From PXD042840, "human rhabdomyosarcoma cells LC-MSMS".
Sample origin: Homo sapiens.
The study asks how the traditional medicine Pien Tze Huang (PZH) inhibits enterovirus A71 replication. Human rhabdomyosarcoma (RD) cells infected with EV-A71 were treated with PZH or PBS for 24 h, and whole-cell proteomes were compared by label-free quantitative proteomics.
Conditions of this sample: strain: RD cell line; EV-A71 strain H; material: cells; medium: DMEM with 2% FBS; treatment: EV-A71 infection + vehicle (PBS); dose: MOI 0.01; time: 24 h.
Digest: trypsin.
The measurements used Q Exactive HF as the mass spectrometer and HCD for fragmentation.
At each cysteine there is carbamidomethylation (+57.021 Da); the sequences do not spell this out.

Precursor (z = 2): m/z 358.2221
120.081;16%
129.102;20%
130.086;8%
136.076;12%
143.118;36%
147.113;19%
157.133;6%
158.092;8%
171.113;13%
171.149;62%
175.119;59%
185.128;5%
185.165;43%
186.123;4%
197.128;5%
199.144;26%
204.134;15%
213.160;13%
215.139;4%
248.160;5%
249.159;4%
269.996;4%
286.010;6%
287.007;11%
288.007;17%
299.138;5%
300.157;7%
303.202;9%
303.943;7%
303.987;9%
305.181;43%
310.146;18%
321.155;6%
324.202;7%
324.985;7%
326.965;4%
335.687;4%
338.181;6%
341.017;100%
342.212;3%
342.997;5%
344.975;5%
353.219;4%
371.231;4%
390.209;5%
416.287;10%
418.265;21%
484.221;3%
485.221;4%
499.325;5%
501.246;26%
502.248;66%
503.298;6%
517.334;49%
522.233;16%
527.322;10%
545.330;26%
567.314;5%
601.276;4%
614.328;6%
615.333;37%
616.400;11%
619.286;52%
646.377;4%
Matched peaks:
  147.113 y1
  303.202 y3
  416.287 y4
  545.330 y5
  171.113 b2
  300.157 b3
  129.102 y1-H2O
  130.086 y1-NH3
  527.322 y5-H2O
  143.118 a2
Peptide candidates: {"AVEIGVK": "probable, 90%"}
Modifications: none; Molecular formula: C32H58N8O10; Monoisotopic mass: 714.4276 Da; Mass error: +2.9 ppm; Intensity explained: 15%; Backbone bonds with an ion: 4 of 6; Order not fixed by the main ion series: A1-V2, G5-V6